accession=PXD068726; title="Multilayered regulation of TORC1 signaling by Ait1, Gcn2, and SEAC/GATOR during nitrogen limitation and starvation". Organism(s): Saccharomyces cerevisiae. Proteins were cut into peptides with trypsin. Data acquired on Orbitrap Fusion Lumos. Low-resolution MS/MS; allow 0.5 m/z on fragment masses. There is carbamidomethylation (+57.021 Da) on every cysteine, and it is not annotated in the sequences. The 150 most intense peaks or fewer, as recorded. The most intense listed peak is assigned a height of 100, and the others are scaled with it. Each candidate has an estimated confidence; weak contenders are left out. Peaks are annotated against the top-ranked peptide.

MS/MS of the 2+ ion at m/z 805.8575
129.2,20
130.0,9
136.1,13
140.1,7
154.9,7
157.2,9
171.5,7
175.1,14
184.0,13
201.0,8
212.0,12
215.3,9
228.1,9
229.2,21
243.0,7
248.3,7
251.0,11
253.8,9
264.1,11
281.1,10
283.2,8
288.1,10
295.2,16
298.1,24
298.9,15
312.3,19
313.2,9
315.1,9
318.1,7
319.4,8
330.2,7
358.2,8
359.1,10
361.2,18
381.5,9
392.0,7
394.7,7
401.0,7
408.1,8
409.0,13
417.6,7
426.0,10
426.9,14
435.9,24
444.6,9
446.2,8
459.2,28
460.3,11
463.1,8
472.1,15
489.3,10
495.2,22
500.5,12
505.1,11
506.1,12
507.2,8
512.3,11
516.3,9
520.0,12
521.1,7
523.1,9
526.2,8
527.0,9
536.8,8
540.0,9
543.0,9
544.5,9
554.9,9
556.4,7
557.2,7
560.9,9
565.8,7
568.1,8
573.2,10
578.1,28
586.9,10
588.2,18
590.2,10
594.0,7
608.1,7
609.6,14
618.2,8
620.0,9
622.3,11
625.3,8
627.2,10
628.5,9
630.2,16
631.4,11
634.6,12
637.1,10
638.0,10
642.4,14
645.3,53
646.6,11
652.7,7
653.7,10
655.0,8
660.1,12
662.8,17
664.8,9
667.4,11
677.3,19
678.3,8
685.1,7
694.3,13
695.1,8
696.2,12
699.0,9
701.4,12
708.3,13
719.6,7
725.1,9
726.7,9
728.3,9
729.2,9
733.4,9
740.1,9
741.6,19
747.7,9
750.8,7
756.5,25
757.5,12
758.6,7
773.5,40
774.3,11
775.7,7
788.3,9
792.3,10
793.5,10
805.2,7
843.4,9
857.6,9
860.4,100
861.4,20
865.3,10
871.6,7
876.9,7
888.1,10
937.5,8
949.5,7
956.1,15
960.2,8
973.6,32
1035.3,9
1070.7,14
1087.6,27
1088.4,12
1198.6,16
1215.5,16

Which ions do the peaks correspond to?
175.1 [y1 +R]; 288.1 [y2 +I]; 459.2 [y4 +GN]; 588.2 [y5 +E]; 645.3 [y6 +G]; 773.5 [y7 +Q]; 860.4 [y8 +S]; 973.6 [y9 +L]; 1087.6 [y10 +N]; 1215.5 [y11 +Q]; 229.2 [b2 +NN]; 638.0 [b5 +S[Phospho]QN]; 212.0 [b2-NH3]; 298.1 [b3-H3PO4]; 426.0 [b4-H3PO4]; 506.1 [b4-H2O]; 949.5 [b8-NH3]; 201.0 [a2]; 460.3 [y4 isotope]; 774.3 [y7 isotope]; 861.4 [y8 isotope]; 1088.4 [y10 isotope]

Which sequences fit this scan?
NNS[Phospho]QNLSQGEGNIR [99%]

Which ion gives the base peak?
m/z 860.4: y8, the last 8 residues (SQGEGNIR), charge 1+.

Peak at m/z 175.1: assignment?
Identity of m/z 175.1: y1 - the last residue (R), charge 1+.

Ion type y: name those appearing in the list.
y1, y2, y4, y5, y6, y7, y8, y9, y10 and y11.